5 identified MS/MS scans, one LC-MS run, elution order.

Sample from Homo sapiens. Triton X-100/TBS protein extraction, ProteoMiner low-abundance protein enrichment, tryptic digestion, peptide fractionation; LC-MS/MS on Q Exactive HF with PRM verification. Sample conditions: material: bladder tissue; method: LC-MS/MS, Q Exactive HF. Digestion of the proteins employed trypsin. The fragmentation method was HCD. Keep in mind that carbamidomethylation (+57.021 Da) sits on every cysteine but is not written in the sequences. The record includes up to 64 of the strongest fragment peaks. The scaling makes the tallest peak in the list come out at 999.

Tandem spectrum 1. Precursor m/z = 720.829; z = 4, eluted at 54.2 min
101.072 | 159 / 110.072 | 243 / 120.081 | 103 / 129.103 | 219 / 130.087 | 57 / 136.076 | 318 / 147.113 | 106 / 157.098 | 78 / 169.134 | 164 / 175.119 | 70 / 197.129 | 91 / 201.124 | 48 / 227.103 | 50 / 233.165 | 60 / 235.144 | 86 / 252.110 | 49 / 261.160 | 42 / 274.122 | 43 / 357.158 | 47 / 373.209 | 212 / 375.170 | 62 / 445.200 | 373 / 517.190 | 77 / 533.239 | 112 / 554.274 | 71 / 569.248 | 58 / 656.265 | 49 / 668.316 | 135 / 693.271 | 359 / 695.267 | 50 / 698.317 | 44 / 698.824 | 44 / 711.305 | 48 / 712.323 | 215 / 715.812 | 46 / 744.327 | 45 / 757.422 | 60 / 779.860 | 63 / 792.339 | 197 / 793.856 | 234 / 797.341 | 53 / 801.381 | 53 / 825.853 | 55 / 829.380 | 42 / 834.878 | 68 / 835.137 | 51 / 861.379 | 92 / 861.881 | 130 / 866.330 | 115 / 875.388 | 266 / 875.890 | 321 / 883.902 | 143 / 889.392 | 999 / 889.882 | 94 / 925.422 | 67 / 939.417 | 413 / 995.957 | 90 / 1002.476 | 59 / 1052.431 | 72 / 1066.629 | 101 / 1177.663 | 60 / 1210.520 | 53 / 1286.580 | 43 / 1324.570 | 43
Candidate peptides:
1. VGPYHNPQETYHYYQLPVCCPEK picked at isotope +1	0.90
What each peak is: [(147.11, "y1+ +K"), (373.21, "y3+ +PE"), (533.24, "y4+ +C"), (693.27, "y5+ +C"), (792.34, "y6+ +V"), (889.39, "y7+ +P"), (445.20, "y7++"), (1002.48, "y8+ +L"), (157.10, "b2+ +VG"), (554.27, "b5+ +PYH"), (668.32, "b6+ +N"), (1286.58, "b11+"), (712.32, "b12++ +H"), (793.86, "b13++ +Y"), (875.39, "b14++ +Y"), (939.42, "b15++ +Q"), (995.96, "b16++ +L"), (130.09, "y1-NH3+"), (129.10, "a2+"), (169.13, "internal-PV-CO"), (197.13, "internal-PV"), (227.10, "internal-PE"), (252.11, "internal-HN"), (357.16, "internal-PVC"), (517.19, "internal-PVCC"), (101.07, "imm Q"), (110.07, "imm H"), (136.08, "imm Y"), (875.89, "b14++ iso1")]

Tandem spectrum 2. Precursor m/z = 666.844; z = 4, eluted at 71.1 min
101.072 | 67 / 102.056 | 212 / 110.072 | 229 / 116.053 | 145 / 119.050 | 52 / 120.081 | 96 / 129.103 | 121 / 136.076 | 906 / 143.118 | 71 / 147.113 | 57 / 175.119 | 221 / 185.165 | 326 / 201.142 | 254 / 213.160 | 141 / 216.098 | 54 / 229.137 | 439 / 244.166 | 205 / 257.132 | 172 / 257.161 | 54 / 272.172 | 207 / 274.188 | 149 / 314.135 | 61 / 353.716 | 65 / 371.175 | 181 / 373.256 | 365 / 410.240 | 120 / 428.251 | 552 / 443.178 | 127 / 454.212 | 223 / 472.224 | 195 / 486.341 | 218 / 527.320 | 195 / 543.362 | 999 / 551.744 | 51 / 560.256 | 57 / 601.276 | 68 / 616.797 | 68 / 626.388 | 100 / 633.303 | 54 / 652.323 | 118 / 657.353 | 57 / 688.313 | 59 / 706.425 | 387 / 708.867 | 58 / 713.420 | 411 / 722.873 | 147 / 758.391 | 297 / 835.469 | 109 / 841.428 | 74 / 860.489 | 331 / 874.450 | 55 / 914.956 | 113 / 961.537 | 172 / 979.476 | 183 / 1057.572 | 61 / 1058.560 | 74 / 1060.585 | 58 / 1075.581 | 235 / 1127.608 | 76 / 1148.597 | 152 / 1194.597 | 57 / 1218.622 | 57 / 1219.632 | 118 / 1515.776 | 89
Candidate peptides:
1. VLQAAHMLTDNHLAPSEEYGLVVR picked at isotope +1	0.90
What each peak is: [(175.12, "y1+ +R"), (274.19, "y2+ +V"), (373.26, "y3+ +V"), (486.34, "y4+ +L"), (543.36, "y5+ +G"), (706.43, "y6+ +Y"), (353.72, "y6++"), (835.47, "y7+ +E"), (1148.60, "y10+ +PSE"), (1219.63, "y11+ +A"), (213.16, "b2+ +VL"), (1194.60, "b11+"), (722.87, "b13++ +HL"), (1515.78, "b14+ +A"), (758.39, "b14++"), (914.96, "b17++ +PSE"), (979.48, "b18++ +E"), (257.16, "y2-NH3+"), (841.43, "b16-H2O++"), (185.17, "a2+"), (314.14, "internal-PSE"), (443.18, "internal-PSEE"), (101.07, "imm Q"), (102.06, "imm E"), (110.07, "imm H"), (136.08, "imm Y")]

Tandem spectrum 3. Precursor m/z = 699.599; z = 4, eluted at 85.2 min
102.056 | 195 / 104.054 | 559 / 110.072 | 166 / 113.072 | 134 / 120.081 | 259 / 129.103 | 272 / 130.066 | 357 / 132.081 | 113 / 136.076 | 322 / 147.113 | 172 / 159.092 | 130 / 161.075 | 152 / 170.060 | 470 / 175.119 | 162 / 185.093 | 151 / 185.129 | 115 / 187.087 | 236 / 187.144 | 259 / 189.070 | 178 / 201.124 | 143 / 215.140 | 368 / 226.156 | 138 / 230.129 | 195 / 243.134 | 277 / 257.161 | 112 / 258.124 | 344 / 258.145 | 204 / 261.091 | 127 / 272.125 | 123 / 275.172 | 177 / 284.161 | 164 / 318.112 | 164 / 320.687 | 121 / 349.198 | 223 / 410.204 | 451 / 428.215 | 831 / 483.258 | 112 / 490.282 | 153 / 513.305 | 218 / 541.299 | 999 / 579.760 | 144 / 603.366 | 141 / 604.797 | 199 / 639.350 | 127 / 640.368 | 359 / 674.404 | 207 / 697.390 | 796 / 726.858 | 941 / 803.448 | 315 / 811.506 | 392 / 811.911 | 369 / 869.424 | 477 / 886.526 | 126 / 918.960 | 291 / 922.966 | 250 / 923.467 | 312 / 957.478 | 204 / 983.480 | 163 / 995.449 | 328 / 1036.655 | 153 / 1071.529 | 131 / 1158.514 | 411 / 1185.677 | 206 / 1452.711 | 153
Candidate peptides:
1. (ac)-SGVSGIVGMEVDGLPFHNTHAEMIQK	0.90
What each peak is: [(147.11, "y1+ +K"), (275.17, "y2+ +Q"), (957.48, "y8+"), (1071.53, "y9+ +N"), (604.80, "y10++ +H"), (1452.71, "y12+ +PF"), (726.86, "y12++"), (811.91, "y14++ +GL"), (869.42, "y15++ +D"), (918.96, "y16++ +V"), (983.48, "y17++ +E"), (129.10, "y1-H2O+"), (257.16, "y2-H2O+"), (102.06, "a1+"), (258.15, "a3+"), (272.13, "internal-VDG"), (318.11, "internal-GME"), (104.05, "imm M"), (110.07, "imm H"), (120.08, "imm F")]

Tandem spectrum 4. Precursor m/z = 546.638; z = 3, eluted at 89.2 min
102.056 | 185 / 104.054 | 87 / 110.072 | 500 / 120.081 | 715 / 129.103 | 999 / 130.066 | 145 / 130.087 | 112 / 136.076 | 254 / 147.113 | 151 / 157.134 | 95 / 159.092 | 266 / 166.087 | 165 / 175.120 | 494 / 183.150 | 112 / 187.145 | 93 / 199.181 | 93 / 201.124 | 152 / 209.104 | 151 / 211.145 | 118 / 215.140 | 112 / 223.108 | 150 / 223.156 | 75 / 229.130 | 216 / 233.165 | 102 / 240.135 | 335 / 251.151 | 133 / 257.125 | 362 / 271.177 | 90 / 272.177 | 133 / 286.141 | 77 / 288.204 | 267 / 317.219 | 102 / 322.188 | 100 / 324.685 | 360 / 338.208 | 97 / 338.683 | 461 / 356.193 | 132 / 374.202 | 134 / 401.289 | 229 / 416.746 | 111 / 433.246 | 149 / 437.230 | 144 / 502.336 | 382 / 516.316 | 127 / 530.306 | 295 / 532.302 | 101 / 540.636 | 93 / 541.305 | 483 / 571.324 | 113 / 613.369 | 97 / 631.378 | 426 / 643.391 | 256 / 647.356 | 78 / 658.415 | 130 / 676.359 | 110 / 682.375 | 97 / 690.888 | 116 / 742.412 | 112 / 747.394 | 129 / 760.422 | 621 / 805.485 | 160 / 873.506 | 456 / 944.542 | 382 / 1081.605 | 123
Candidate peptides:
1. EKWIHALEETILR	0.99
What each peak is: [(175.12, "y1+ +R"), (288.20, "y2+ +L"), (401.29, "y3+ +I"), (502.34, "y4+ +T"), (631.38, "y5+ +E"), (760.42, "y6+ +E"), (873.51, "y7+ +L"), (944.54, "y8+ +A"), (1081.61, "y9+ +H"), (541.31, "y9++"), (690.89, "y11++ +WI"), (271.18, "y2-NH3+"), (613.37, "y5-H2O+"), (742.41, "y6-H2O+"), (532.30, "y9-H2O++"), (682.38, "y11-NH3++"), (240.14, "b2-H2O+"), (676.36, "b5-H2O+"), (338.68, "b5-H2O++"), (747.39, "b6-H2O+"), (374.20, "b6-H2O++"), (102.06, "a1+"), (540.64, "p-H2O+++"), (187.15, "internal-TI-CO"), (209.10, "internal-HA"), (215.14, "internal-TI"), (223.16, "internal-IH-CO"), (251.15, "internal-IH"), (322.19, "internal-IHA"), (437.23, "internal-WIH"), (110.07, "imm H"), (159.09, "imm W")]

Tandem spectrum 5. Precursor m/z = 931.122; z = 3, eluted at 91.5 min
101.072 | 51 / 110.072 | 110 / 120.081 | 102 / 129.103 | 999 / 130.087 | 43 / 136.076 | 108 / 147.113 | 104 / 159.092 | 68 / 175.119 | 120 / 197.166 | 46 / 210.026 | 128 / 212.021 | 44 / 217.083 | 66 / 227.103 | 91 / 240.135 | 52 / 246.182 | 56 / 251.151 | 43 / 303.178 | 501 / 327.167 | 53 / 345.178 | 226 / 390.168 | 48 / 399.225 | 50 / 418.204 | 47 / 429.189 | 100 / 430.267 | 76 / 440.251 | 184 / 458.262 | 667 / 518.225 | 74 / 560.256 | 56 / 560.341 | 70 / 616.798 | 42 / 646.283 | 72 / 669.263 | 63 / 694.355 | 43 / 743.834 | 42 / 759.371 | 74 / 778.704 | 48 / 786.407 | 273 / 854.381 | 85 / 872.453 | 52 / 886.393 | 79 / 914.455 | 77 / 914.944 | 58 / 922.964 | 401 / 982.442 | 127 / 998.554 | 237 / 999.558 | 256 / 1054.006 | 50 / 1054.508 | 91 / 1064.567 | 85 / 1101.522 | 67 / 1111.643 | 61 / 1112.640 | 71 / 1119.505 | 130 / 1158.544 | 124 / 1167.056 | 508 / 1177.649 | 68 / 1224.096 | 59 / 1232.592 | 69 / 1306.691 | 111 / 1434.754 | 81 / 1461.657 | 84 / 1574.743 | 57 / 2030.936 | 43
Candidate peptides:
1. SEKIPEYQQLLNDIHQCYLDQR picked at isotope +1	0.90
What each peak is: [(175.12, "y1+ +R"), (303.18, "y2+ +Q"), (418.20, "y3+ +D"), (694.36, "y5+ +YL"), (854.38, "y6+ +C"), (982.44, "y7+ +Q"), (1119.51, "y8+ +H"), (560.26, "y8++"), (1232.59, "y9+ +I"), (616.80, "y9++"), (1461.66, "y11+ +ND"), (1574.74, "y12+ +L"), (1054.01, "y16++"), (1167.06, "y18++ +PE"), (217.08, "b2+ +SE"), (345.18, "b3+ +K"), (458.26, "b4+ +I"), (1158.54, "y18-NH3++"), (327.17, "b3-H2O+"), (440.25, "b4-H2O+"), (430.27, "a4+"), (227.10, "internal-PE"), (251.15, "internal-IH"), (390.17, "internal-PEY"), (518.23, "internal-PEYQ"), (646.28, "internal-PEYQQ"), (759.37, "internal-PEYQQL"), (101.07, "imm Q"), (110.07, "imm H"), (136.08, "imm Y"), (1054.51, "y16++ iso1")]